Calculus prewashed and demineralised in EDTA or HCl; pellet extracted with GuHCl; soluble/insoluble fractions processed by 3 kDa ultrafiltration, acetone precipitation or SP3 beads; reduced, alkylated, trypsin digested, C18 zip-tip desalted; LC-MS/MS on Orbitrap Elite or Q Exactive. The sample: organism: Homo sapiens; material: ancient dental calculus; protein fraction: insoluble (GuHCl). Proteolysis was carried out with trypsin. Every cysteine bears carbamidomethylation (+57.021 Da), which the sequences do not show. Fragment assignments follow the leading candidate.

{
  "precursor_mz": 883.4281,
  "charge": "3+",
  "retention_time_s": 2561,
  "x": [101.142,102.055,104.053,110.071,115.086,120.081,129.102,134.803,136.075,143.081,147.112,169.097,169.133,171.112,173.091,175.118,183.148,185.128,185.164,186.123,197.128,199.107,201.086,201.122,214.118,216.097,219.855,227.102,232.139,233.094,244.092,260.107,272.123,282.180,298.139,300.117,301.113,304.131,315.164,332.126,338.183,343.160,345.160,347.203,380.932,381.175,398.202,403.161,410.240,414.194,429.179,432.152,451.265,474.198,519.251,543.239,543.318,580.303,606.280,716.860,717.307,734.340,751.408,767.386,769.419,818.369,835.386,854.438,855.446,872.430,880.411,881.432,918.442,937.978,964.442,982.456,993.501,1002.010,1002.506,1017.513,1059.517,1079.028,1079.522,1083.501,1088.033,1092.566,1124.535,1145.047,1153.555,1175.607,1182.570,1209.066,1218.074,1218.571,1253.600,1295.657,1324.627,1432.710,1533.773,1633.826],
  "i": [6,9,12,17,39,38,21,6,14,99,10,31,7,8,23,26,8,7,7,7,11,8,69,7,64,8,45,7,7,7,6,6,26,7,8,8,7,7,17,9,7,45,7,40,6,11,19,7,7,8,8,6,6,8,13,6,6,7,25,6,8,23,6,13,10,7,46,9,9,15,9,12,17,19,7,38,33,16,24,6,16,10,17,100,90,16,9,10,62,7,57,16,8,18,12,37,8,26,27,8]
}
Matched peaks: 1083.501: y(10), 143.081: b(2), 1088.033: y(20)++, 201.086: internal-AE, 214.118: b(3), 1153.555: y(21)++, 1182.570: y(11), 835.386: y(8), 343.160: b(4), 347.203: y(3), 115.086: a(2), 120.081: immonium F, 982.456: y(9), 1295.657: y(12), 1533.773: y(14), 272.123: internal-AAE, 175.118: y(1), 1432.710: y(13), 606.280: y(6), 173.091: internal-TA, 734.340: y(7), 1218.571: y(22)++ M+1, 315.164: a(4), 1079.522: y(20)-NH3++, 110.071: immonium H, 1209.066: y(22)-H2O++, 1059.517: y(19)++, 519.251: y(5), 767.386: y(14)++, 1253.600: y(23)++, 104.053: immonium M, 1145.047: y(21)-NH3++, 1079.028: y(20)-H2O++, 332.126: internal-AEM, 102.055: immonium E, 474.198: b(5), 216.097: internal-QS, 1218.074: y(22)++, 1324.627: p++, 717.307: y(7)-NH3, 818.369: y(8)-NH3, 338.183: internal-VTH, 186.123: a(3), 201.122: internal-VT, 403.161: internal-AAEM, 964.442: y(9)-H2O, 451.265: internal-VTHL, 716.860: y(13)++
Leading candidate: AAAEMGEQLDVTHLVTFTQSGDTAR [firm]
PTMs: none
Chemical formula: C111H178N32O41S
Theoretical neutral mass: 2647.2548 Da
Precursor mass error: +2.9 ppm
Intensity explained: 69%
Backbone bonds with an ion: 17 of 24
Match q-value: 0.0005
Precursor neutral mass: 2647.262 Da